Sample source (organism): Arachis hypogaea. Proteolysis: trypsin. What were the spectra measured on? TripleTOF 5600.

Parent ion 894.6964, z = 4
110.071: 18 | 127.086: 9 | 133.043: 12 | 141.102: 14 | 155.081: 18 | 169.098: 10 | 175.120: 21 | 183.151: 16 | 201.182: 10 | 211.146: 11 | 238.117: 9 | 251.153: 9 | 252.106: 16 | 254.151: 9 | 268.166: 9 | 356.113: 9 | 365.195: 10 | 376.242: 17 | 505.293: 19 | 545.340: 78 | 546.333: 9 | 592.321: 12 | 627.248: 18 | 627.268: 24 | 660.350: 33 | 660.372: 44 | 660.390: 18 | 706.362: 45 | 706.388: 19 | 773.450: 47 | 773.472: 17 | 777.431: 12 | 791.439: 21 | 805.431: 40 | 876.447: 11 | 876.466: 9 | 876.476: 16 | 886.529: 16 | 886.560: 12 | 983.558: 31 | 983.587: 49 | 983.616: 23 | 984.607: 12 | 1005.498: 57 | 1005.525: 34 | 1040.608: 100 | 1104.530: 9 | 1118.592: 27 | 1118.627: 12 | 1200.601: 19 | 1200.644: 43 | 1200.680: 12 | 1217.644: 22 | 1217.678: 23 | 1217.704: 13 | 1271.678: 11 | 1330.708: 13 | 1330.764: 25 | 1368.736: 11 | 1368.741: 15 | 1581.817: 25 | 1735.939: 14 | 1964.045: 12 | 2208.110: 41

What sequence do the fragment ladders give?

A precursor at m/z 894.6964 with charge 4+ means a neutral mass of 3574.756 Da.

Beginning at water plus a proton (19.018), read the y ions from the C-terminus:
y1 175.120: +156.102 = R
y? 545.340: +370.220 = unidentified residues
y? 660.372: +115.032 = D
y? 773.450: +113.078 = L/I
y? 886.529: +113.079 = L/I
y? 983.587: +97.058 = P
y? 1040.608: +57.021 = G
y? 1200.644: +160.036 = C(+57.02)
y? 1271.678: +71.034 = A
y? 1368.736: +97.058 = P
Subtracting the last y ion from MH+: 2207.03 = unidentified residues

Reading the b ions from the N-terminus, with a proton (1.007) as the start:
b1 376.242: +375.235 = A with the terminal +304.21
b2 505.293: +129.051 = E
b3 592.321: +87.028 = S
b4 706.362: +114.041 = N
b5 805.431: +99.069 = V
b6 876.476: +71.045 = A
b7 1005.525: +129.049 = E
b8 1118.592: +113.067 = L/I
b9 1217.678: +99.086 = V
b10 1330.764: +113.086 = L/I
b? 1735.939: +405.175 = unidentified residues
b? 1964.045: +228.106 = a gap (could be D + L/I, or E + V, or M + P, in either order)
b? 2208.110: +244.065 = a gap (could be D + E, in either order)

Partial sequence: [iTRAQ8plex]-AESNVAELVL<405.175><228.106><244.065>PAC[Carbamidomethyl]GPLLD<370.220>R. Read L as L or I.

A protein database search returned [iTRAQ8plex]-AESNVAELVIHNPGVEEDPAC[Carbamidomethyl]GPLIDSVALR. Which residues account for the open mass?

HNPG weighs 405.176, for the gap of 405.175.
VE weighs 228.111, for the gap of 228.106.
ED weighs 244.070, for the gap of 244.065.
SVAL weighs 370.222, for the gap of 370.220.
Whole peptide: calculated 3574.824 Da, measured 3574.756.

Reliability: high, 99%
Matched peaks: 1040.61 = y10, 545.34 = y5, 983.59 = y9, 773.45 = y7, 706.36 = b4, 660.37 = y6, 1200.64 = y11, 2208.11 = b18, 805.43 = b5, 1005.53 = b7, 1118.59 = b8, 1330.76 = b10, 1581.82 = b12, 627.27 = PGVEED internal, 1217.68 = b9, 175.12 = y1, 791.44 = b12++, 505.29 = b2, 110.07 = H immonium, 155.08 = PG internal, 376.24 = b1, 252.11 = HN internal, 876.48 = b6, 886.53 = y8, 183.15 = PL-CO internal, 1735.94 = b14, 141.10 = PA-CO internal, 133.04 = C(cam) immonium, 984.61 = y9 isotope, 777.43 = a5, 592.32 = b3, 1964.05 = b16, 1271.68 = y12, 1368.74 = y13, 211.15 = PL internal, 169.10 = PA internal, 365.20 = IHN internal, 1104.53 = b18++, 254.15 = PGV internal, 268.17 = GPL internal, 251.15 = IH internal, 127.09 = PG-CO internal